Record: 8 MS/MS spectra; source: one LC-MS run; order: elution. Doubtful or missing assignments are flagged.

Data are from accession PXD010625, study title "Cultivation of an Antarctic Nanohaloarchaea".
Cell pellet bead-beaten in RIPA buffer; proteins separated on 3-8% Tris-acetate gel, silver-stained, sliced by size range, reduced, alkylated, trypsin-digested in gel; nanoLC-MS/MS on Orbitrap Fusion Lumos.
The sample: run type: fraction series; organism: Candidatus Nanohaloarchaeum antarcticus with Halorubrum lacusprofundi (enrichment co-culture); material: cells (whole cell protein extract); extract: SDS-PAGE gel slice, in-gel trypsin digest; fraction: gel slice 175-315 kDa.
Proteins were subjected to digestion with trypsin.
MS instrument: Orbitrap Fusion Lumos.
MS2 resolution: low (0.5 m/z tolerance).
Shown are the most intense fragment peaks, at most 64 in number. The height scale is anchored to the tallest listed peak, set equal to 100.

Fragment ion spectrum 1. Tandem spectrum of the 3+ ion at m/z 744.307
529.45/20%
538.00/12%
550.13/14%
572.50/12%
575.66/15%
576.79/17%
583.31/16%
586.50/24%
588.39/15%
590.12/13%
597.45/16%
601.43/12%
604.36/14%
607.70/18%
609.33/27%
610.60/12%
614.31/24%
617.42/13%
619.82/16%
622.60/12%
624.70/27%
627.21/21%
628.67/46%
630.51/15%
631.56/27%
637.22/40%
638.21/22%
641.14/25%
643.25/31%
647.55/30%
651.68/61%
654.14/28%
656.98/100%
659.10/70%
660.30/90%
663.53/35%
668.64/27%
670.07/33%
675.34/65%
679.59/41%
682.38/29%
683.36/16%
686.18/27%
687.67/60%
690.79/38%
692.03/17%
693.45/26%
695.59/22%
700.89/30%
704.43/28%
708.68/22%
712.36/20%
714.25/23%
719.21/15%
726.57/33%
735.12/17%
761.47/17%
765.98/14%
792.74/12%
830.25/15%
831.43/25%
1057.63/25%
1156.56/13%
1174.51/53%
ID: unassigned

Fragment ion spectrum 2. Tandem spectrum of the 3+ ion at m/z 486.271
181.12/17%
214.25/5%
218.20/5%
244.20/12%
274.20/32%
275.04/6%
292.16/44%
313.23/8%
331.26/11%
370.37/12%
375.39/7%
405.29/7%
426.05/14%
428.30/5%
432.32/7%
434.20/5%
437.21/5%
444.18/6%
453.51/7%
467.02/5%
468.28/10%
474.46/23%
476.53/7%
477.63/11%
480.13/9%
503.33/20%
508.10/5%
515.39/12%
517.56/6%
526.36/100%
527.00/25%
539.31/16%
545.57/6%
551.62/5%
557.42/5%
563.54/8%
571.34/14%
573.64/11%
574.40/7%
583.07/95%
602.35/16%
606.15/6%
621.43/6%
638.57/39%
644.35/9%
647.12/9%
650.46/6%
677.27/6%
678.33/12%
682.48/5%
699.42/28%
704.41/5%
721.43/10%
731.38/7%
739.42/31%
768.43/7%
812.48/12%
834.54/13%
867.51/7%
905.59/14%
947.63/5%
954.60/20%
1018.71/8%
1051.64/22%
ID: YQLPSKHVGDIAK at M+1 (almost certain)
Interpreted peaks:
y10²⁺ 526.36
y11²⁺ 583.07
b2 292.16
b2-H2O 274.20
y7 739.42
b6-H2O 699.42
y10 1051.64
y9 954.60
y5 503.33
y6 602.35
b5-H2O 571.34
y7²⁺ 370.37
y3 331.26
b8²⁺ or y9²⁺ 477.63
y7-H2O 721.43
b8-H2O²⁺ 468.28
y12²⁺ 647.12
parent-H2O³⁺ 480.13
b10²⁺ 563.54
y8 867.51
b3 405.29
y2 218.20
y8²⁺ 434.20

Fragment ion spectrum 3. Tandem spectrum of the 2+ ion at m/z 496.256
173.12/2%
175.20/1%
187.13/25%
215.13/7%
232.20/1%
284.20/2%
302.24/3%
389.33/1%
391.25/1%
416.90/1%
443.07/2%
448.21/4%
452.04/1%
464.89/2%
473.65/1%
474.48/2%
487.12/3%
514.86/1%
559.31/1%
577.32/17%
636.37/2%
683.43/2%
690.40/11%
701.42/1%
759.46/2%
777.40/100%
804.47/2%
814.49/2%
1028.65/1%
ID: TISIETD[Carbamidomethyl]R (about even); else TISIE[Carbamidomethyl]TDR (less likely)
Interpreted peaks for the first candidate:
y6 777.40
a2 187.13
y4 577.32
y5 690.40
b2 215.13
y3 448.21
b3 302.24
parent-H2O²⁺ 487.12
y6-H2O 759.46
b3-H2O 284.20
y4-H2O 559.31
y1 175.20

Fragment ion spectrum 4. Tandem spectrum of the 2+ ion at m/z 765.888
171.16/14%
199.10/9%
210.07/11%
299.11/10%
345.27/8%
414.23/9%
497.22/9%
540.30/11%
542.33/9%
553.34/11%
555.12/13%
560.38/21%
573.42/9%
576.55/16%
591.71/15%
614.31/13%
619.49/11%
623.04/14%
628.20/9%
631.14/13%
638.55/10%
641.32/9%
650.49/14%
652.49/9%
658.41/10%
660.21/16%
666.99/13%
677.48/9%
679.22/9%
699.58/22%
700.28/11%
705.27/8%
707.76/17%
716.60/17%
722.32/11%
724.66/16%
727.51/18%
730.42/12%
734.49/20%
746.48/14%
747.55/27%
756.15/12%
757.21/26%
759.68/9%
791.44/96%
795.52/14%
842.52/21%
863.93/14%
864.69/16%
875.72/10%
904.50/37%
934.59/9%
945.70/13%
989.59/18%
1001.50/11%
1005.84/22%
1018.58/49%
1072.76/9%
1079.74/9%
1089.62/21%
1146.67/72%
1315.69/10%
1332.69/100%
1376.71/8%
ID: VVGEGGNLGM[Carbamidomethyl]SQLGR (about even); else VVGE[Carbamidomethyl]GGNLGMSQLGR (less likely)
Interpreted peaks for the first candidate:
y13 1332.69
y11 1146.67
parent-H2O²⁺ 757.21
y10 1089.62
y5 560.38
y14²⁺ 716.60
a2 171.16
y13²⁺ 666.99
y6-H2O 730.42
y12²⁺ 638.55
y13-NH3 1315.69
b2 199.10
a5 414.23
y5-H2O 542.33
y3 345.27

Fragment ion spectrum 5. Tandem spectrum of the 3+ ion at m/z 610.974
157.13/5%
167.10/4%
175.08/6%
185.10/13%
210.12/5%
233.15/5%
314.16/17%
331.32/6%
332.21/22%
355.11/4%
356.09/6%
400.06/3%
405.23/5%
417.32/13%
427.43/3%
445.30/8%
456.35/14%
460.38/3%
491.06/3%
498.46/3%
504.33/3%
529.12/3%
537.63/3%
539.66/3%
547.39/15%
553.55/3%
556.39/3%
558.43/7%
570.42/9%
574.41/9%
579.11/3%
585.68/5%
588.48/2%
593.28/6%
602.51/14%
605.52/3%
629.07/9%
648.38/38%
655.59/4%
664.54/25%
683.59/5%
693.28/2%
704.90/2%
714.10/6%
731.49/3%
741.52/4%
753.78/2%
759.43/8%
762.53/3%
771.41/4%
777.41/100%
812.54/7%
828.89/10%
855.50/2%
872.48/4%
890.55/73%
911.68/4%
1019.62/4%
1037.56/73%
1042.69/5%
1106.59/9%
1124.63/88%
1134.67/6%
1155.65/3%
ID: SSDDVATDEVELPIK[Carbamidomethyl]R (less likely)
Interpreted peaks:
a7 648.38
y11²⁺ 664.54
y7²⁺ or y3-NH3 456.35
y14²⁺ or b15²⁺ 828.89
y4 570.42
y10²⁺ 629.07
y6 812.54
y12²⁺ 714.10
y5 683.59
b4 405.23
y15²⁺ 872.48
y13²⁺ 771.41
y7 911.68
y9 1155.65
b5 504.33

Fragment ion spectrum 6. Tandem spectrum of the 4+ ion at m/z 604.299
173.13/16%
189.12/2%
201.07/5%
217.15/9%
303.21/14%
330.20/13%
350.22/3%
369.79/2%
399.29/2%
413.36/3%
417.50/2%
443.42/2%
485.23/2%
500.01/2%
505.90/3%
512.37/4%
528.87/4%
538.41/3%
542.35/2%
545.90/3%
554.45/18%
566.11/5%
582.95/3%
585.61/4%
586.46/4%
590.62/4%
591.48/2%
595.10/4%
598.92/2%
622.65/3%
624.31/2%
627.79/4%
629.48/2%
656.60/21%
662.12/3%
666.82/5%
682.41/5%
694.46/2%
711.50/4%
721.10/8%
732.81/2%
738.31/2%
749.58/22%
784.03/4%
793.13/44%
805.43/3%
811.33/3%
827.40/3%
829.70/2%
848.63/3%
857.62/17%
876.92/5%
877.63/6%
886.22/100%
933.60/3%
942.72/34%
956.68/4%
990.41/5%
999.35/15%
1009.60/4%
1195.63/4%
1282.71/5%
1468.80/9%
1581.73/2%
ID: TVSELLGESGEGFPHRGEIDQR at M+1 (almost certain)
Interpreted peaks:
y16²⁺ 886.22
y14²⁺ 793.13
y17²⁺ 942.72
y13²⁺ 749.58
y11²⁺ 656.60
y9²⁺ 554.45
y15²⁺ 857.62
a2 173.13
y18²⁺ 999.35
y2 303.21
y12²⁺ 721.10
b2 201.07
b7-H2O 682.41
b5-H2O 512.37
y10²⁺ 627.79
y8²⁺ 505.90
b8-H2O 811.33
b4-H2O 399.29
y13³⁺ 500.01

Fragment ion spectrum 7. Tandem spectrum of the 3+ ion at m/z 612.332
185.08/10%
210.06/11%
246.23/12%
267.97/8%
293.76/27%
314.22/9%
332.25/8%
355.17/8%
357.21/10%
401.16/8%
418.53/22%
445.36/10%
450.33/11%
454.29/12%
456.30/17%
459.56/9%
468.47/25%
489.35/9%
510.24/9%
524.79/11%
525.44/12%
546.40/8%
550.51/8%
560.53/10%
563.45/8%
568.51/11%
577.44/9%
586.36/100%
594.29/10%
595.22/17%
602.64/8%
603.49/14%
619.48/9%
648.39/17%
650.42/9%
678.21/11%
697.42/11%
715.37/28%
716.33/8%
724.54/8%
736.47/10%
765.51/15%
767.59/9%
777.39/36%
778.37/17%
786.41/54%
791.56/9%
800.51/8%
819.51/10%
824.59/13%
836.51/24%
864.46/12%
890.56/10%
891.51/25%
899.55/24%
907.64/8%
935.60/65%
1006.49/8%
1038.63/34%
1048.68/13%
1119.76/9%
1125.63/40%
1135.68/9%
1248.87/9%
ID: AKHLDLSAVIAEPAGDAR at M+1 (almost certain)
Interpreted peaks:
y6 586.36
b9 935.60
y8 786.41
y7 715.37
y6²⁺ 293.76
b9²⁺ 468.47
y9 899.55
b8 836.51
b7 765.51
b10 1048.68
y2 246.23
b4 or y9²⁺ 450.33
y7-H2O 697.42
b8-NH3 819.51
b11²⁺ 560.53
a6 650.42
y5 489.35
b11 1119.76
b9-H2O²⁺ 459.56
b12 1248.87
y4-NH3 401.16
y7+i 716.33

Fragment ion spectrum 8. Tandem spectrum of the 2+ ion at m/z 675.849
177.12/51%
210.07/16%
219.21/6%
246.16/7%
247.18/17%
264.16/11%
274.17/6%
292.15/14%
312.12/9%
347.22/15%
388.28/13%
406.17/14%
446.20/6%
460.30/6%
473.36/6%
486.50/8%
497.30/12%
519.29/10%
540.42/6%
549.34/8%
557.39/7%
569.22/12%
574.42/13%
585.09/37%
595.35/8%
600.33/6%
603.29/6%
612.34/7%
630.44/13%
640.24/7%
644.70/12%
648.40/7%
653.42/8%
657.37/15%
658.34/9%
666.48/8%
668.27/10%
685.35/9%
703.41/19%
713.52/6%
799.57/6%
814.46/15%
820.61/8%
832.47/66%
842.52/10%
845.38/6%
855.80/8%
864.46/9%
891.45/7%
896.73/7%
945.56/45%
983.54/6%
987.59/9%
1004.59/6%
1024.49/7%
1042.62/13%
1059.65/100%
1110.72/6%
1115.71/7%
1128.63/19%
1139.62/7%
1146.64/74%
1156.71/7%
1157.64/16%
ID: [Carbamidomethyl]-FSNIEENITVK (highly likely)
Interpreted peaks:
y9 1059.65
y10 1146.64
y7 832.47
a1 177.12
y8 945.56
y10-H2O 1128.63
y6 703.41
y7-H2O 814.46
y3 347.22
b2 292.15
b3 406.17
y9-NH3 1042.62
b3-H2O 388.28
y5 574.42
a2 264.16
b4 519.29
y6-H2O 685.35
y2 246.16
b7 891.45
y5-NH3 557.39
b5 648.40
b2-H2O 274.17
b8 1004.59
y8²⁺ 473.36
y4 460.30